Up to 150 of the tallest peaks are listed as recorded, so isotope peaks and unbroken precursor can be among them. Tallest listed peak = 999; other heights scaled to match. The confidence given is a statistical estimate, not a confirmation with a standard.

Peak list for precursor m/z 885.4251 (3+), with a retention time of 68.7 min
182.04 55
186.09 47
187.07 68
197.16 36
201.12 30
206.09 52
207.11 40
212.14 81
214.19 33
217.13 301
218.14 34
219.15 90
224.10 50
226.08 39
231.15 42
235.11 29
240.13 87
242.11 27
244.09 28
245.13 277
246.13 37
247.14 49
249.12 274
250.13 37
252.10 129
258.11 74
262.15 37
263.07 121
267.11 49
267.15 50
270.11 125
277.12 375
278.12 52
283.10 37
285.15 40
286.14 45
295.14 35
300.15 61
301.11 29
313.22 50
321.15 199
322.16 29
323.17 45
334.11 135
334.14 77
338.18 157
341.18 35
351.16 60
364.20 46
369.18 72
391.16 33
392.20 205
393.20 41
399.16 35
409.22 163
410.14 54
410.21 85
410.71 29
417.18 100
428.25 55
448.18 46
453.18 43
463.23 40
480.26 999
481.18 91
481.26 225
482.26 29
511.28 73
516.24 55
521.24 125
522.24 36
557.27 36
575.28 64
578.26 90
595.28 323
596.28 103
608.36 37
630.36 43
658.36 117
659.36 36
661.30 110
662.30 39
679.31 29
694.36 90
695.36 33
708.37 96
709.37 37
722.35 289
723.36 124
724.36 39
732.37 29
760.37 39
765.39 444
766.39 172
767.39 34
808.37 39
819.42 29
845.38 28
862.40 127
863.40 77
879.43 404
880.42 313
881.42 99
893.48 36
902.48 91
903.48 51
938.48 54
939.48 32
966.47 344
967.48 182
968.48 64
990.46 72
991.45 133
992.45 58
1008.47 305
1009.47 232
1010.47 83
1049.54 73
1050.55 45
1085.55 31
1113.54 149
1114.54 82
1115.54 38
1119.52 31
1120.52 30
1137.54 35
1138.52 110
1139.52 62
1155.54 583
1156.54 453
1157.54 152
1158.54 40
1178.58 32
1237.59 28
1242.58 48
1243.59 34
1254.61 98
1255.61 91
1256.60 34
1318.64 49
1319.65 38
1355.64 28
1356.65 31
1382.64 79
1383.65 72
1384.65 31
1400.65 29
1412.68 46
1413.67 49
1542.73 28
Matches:
1) KIADM(+15.99)FPFFEGTVFENGIDAAYR: 99%
Modified residues: oxidation on M5
Calculated monoisotopic mass: 2653.2523 Da
Mass error: +0.4 ppm
Intensity explained: 83%
Bond coverage: 18 of 22
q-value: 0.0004
Order not shown by the fragments: K1-A3, D4-M5, Y22-R23
Peak assignments: 338.18 = y2 | 409.22 = y3 | 480.26 = y4 | 595.28 = y5 | 708.37 = y6 | 765.39 = y7 | 879.43 = y8 | 1008.47 = y9 | 1155.54 = y10 | 1254.61 = y11 | 1355.64 = y12 | 1412.68 = y13 | 313.22 = b3 | 575.28 = b5 | 722.35 = b6 | 410.21 = b7²⁺ | 966.47 = b8 | 1113.54 = b9 | 557.27 = b9²⁺ | 1242.58 = b10 | 1400.65 = b12 | 321.15 = y2-NH3 | 392.20 = y3-NH3 | 463.23 = y4-NH3 | 578.26 = y5-NH3 | 862.40 = y8-NH3 | 990.46 = y9-H2O | 991.45 = y9-NH3 | 1138.52 = y10-NH3 | 1237.59 = y11-NH3 | 511.28 = b5-CH4SO | 658.36 = b6-CH4SO | 902.48 = b8-CH4SO | 1049.54 = b9-CH4SO | 1178.58 = b10-CH4SO | 1382.64 = b12-H2O | 214.19 = a2 | 694.36 = a6 | 938.48 = a8 | 1085.55 = a9 | 187.07 = int AD | 201.12 = int TV | 207.11 = int AY-CO | 217.13 = int FP-CO | 219.15 = int VF-CO | 226.08 = int EN-H2O | 235.11 = int AY | 244.09 = int EN | 245.13 = int FP | 247.14 = int VF | 249.12 = int FE-CO | 258.11 = int DAA | 263.07 = int DM(+15.99) | 267.15 = int FF-CO | 277.12 = int FE | 283.10 = int ENG-H2O | 285.15 = int NGI | 286.14 = int GID | 295.14 = int FF | 300.15 = int IAD | 301.11 = int ENG | 334.11 = int ADM(+15.99) | 334.14 = int FEG | 391.16 = int FEN | 410.14 = int DM(+15.99)F | 448.18 = int FENG | 481.18 = int ADM(+15.99)F | 521.24 = int PFFE | 679.31 = int PFFEGT | 218.14 = int FP-CO M+1 | 246.13 = int FP M+1 | 250.13 = int FE-CO M+1 | 278.12 = int FE M+1 | 322.16 = y2-NH3 M+1 | 393.20 = y3-NH3 M+1 | 410.71 = b7²⁺ M+1 | 481.26 = y4 M+1 | 482.26 = y4 M+2 | 522.24 = int PFFE M+1 | 596.28 = y5 M+1 | 659.36 = b6-CH4SO M+1 | 695.36 = a6 M+1 | 709.37 = y6 M+1 | 723.36 = b6 M+1 | 724.36 = b6 M+2 | 766.39 = y7 M+1 | 767.39 = y7 M+2 | 863.40 = y8-NH3 M+1 | 903.48 = b8-CH4SO M+1 | 939.48 = a8 M+1 | 967.48 = b8 M+1 | 968.48 = b8 M+2 | 992.45 = y9-NH3 M+1 | 1009.47 = y9 M+1 | 1010.47 = y9 M+2 | 1050.55 = b9-CH4SO M+1 | 1114.54 = b9 M+1 | 1115.54 = b9 M+2 | 1139.52 = y10-NH3 M+1 | 1156.54 = y10 M+1 | 1157.54 = y10 M+2 | 1158.54 = y10 M+3 | 1243.59 = b10 M+1 | 1255.61 = y11 M+1 | 1256.60 = y11 M+2 | 1356.65 = y12 M+1 | 1383.65 = b12-H2O M+1 | 1384.65 = b12-H2O M+2 | 1413.67 = y13 M+1

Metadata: Digestion was done with trypsin. Fragmentation mode: HCD.